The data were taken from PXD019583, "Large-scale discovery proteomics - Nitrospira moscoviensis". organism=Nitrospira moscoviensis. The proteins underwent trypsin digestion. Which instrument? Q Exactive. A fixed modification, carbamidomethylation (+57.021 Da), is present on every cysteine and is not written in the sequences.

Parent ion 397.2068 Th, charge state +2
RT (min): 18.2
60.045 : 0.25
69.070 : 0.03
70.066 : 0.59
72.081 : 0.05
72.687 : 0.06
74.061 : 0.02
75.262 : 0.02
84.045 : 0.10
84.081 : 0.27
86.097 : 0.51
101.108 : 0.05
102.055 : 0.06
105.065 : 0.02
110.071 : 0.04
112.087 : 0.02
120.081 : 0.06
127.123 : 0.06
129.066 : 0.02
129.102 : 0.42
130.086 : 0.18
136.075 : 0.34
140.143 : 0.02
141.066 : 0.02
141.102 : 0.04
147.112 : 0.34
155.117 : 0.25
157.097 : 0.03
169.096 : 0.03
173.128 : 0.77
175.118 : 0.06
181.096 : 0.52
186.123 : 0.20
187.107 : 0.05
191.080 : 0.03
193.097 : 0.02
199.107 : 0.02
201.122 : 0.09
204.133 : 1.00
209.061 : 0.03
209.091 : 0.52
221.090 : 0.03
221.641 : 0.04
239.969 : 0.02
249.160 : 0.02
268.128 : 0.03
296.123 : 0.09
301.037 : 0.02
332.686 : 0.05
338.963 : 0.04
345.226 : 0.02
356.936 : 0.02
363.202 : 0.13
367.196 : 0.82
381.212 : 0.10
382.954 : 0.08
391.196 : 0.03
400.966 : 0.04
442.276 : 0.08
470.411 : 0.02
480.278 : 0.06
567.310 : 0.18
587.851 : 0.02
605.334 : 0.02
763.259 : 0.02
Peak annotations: 147.11 y1; 204.13 y2; 367.20 y3; 480.28 y4; 567.31 y5; 332.69 y6++; 129.10 y1-H2O; 130.09 y1-NH3; 186.12 y2-H2O; 187.11 y2-NH3; 209.09 b2-H2O; 296.12 b3-H2O; 102.06 a1; 199.11 a2; 173.13 internal SI-CO; 193.10 internal YG-CO; 201.12 internal SI; 221.09 internal YG; 60.05 immonium S; 70.07 immonium P; 84.05 immonium E-H2O; 84.08 immonium K-NH3; 86.10 immonium L/I; 101.11 immonium K; 136.08 immonium Y
Top candidate: EPSIYGK
Chance of being right: 0.99
Modified residues: none
Molecular formula: C36H56N8O12
Theoretical neutral mass: 792.4018 Da
Error: -3.4 ppm
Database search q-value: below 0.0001
Protein: 3-dehydroquinate dehydratase (aroQ, A0A0K2GD24)
Location: 19-25
Organism: Nitrospira moscoviensis
Precursor neutral mass: 792.399 Da